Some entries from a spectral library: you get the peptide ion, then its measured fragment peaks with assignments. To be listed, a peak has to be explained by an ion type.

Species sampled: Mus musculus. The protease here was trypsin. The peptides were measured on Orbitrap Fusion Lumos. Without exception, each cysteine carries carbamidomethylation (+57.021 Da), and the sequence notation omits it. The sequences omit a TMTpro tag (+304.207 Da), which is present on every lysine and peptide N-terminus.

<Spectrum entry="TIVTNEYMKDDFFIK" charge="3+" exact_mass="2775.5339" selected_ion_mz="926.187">
<mz>120.082 136.077 305.216 378.271 406.264 451.323 519.349 564.403 618.420 711.482 719.465 858.539 962.557</mz>
<ab>296 238 491 164 358 1000 345 205 316 158 140 221 234</ab>
<assignment>"Imm-F" "Imm-Y" "intact tag" "a1" "b1" "y1" "b2" "y2" "b3" "y3" "b4" "y4" "b6"</assignment>
</Spectrum>
Confidence: secure